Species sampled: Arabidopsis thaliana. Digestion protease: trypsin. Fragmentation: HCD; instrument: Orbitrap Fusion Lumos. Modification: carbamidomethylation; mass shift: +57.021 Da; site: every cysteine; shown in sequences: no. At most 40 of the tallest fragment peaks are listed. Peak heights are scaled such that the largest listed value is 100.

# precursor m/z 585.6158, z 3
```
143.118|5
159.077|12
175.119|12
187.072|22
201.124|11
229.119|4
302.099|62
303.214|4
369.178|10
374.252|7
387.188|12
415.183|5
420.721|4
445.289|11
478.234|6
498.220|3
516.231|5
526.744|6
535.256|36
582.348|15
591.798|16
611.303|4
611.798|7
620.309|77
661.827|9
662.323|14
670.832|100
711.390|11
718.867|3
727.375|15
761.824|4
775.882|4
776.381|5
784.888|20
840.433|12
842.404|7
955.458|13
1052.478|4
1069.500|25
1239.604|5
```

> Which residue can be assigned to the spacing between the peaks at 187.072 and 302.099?
The step is 115.027; aspartate (D) has residue mass 115.027 and matches it.

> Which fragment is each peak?
y12++ = 670.832, y11++ = 620.309, b3 = 302.099, y9++ = 535.256, y9 = 1069.500, b2 = 187.072, y14++ = 784.888, y10++ = 591.798, y13++ = 727.375, y5 = 582.348, y12-NH3++ = 662.323, y8 = 955.458, y1 = 175.119, a2 = 159.077, y7 = 840.433, a4 = 387.188, y4 = 445.289, int DL-CO = 201.124, y6 = 711.390, y12-H2O++ = 661.827, y3 = 374.252, y11-NH3++ = 611.798, y15++ = 842.404, y8++ = 478.234, y9-NH3++ = 526.744, b5 = 516.231, y14-NH3++ = 776.381, y11 = 1239.604, b4 = 415.183, int DL = 229.119, y2 = 303.214, y9-NH3 = 1052.478, y14-H2O++ = 775.882, y7++ = 420.721, y11-H2O++ = 611.303, y13-NH3++ = 718.867, b5-H2O = 498.220

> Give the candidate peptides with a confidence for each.
ADDLTGINDEEHAAKR (very strong, 99%)

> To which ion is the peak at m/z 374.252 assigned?
m/z 374.252 = y3; the last 3 residues (AKR), charge 1+.

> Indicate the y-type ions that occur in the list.
y1, y2, y3, y4, y5, y6, y7, y8, y9, y10, y11, y12, y13, y14 and y15.

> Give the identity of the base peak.
It is y12++ at m/z 670.832: the last 12 residues (TGINDEEHAAKR), charge 2+.

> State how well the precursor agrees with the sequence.
Calc. m/z 585.6150, error +1.4 ppm.